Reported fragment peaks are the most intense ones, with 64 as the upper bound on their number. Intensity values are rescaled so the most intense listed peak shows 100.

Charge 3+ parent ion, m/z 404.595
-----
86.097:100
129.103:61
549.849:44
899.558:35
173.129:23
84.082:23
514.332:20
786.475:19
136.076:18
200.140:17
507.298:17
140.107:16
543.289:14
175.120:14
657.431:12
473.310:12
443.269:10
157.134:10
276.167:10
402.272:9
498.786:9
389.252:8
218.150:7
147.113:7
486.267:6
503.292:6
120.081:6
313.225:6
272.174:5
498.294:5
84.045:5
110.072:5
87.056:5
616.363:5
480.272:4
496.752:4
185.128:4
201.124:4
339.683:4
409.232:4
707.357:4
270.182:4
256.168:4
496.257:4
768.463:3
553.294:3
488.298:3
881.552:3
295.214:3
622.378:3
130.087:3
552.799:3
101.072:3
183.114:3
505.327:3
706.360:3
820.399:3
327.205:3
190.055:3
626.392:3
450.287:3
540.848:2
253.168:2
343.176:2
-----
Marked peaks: 147.113 (y1) | 657.431 (y5) | 786.475 (y6) | 899.558 (y7) | 450.287 (y7++) | 514.332 (y8++) | 185.128 (b2) | 313.225 (b3) | 768.463 (b7) | 129.103 (y1-H2O) | 130.087 (y1-NH3) | 881.552 (y7-H2O) | 505.327 (y8-H2O++) | 295.214 (b3-H2O) | 157.134 (a2) | 84.045 (imm(E-H2O)) | 84.082 (imm(K-NH3)) | 86.097 (imm(L/I)) | 87.056 (imm(N))
Assignment: ALKIEVNK[Propionyl]LK, long shot

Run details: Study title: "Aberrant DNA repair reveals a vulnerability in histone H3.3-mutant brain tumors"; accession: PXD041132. organism=Homo sapiens. The sample: strain: U2OS; material: cells (histone gel bands from total extract). Protein cleavage by trypsin. MS/MS on Q Exactive HF, fragmentation by HCD.